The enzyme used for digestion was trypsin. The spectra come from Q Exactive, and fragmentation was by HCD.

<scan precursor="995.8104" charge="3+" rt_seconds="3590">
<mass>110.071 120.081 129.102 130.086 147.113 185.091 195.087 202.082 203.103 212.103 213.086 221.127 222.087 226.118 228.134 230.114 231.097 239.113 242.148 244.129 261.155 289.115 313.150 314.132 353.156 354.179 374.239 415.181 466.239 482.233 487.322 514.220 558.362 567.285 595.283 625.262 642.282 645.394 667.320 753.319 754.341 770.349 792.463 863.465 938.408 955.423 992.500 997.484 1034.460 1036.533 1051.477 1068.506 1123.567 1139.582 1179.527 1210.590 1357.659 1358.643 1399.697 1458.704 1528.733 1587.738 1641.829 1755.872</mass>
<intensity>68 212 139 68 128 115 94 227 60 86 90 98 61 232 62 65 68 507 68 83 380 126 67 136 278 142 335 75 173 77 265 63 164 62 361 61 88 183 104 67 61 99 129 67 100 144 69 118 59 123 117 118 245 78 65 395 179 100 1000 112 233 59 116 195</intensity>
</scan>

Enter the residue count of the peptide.
It contains 27 residues.

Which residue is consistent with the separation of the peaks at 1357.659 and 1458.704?
The residue matching the gap of 101.045 is threonine (T), residue mass 101.048.

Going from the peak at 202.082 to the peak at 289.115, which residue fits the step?
The residue matching the gap of 87.033 is serine (S), residue mass 87.032.

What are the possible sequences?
{"SNSPQQQNALQTTETFSSDEFSALLNK": "99%"}

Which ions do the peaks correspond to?
immonium F = 120.081, y1-H2O = 129.102, y1-NH3 = 130.086, y1 = 147.113, SP internal = 185.091, b2 = 202.082, TT internal = 203.103, QT-H2O internal = 212.103, TE-H2O internal = 213.086, PQ internal = 226.118, LN internal = 228.134, QT internal = 230.114, TE internal = 231.097, LQ internal = 242.148, y2-NH3 = 244.129, y2 = 261.155, b3 = 289.115, SPQ internal = 313.150, PQQ internal = 354.179, y3 = 374.239, PQQQ internal = 482.233, y4 = 487.322, b5 = 514.220, y5 = 558.362, b6-NH3 = 625.262, b6 = 642.282, y6 = 645.394, b7-NH3 = 753.319, b7 = 770.349, y7 = 792.463, b9-NH3 = 938.408, b9 = 955.423, y9 = 1036.533, b10-NH3 = 1051.477, b10 = 1068.506, y10 = 1123.567, b11-NH3 = 1179.527, y11 = 1210.590, y12 = 1357.659, y13 = 1458.704, y14 = 1587.738

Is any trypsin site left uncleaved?
No missed sites.